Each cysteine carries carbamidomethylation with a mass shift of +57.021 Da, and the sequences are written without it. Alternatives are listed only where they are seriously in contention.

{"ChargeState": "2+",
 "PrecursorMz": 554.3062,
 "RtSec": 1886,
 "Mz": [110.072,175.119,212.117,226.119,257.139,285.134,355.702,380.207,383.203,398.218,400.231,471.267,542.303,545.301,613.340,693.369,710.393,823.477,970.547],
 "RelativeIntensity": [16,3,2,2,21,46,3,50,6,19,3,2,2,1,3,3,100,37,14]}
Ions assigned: y1 +R (175.12), y3 +PQ (400.23), y4 +A (471.27), y5 +A (542.30), y6 +A (613.34), y7 +P (710.39), y7^2 (355.70), y8 +I (823.48), y9 +F (970.55), b2 +HF (285.13), b3 +I (398.22), y3-NH3 (383.20), y7-NH3 (693.37), b3-H2O (380.21), a2 (257.14), parent-H2O^2 (545.30), PQ internal (226.12), imm(H) (110.07)
Putative peptide: HFIPAAAPQR
Probability: 0.99
Molecular formula: C51H78N16O12
Share of listed intensity explained: 99%
Bonds covered: 8 of 9
Protein match: Esterase OVCA2 (OVCA2, Q8WZ82)
Location: 206-215
Taxon: Homo sapiens
Neutral mass: 1106.598 Da
Stretches of unproven order: P8-Q9

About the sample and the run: The origin of the sample is Homo sapiens. Tandem mass spectra were obtained by HCD.